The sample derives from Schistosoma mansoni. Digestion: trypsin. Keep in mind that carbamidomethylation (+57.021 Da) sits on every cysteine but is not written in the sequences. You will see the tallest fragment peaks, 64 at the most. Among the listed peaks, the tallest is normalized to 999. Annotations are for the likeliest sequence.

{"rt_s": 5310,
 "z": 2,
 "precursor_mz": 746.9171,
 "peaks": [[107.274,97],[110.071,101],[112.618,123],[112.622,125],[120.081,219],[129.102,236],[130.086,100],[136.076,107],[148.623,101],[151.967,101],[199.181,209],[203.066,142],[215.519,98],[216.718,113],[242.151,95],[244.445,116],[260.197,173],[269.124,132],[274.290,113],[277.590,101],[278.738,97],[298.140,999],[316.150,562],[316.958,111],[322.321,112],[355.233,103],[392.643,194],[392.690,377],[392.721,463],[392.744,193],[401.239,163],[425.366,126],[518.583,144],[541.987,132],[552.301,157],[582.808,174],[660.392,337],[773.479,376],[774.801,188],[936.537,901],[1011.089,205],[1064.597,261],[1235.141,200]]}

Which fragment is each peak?
129.102: y1-H2O
130.086: y1-NH3
136.076: immonium Y
203.066: b2
242.151: internal IQ
260.197: y2
298.140: b3-H2O
316.150: b3
355.233: internal LIQ
660.392: y6
773.479: y7
936.537: y8
1064.597: y9

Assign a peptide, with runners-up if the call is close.
DSLIQYLSAELLK, probability 99%

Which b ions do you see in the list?
b2 and b3.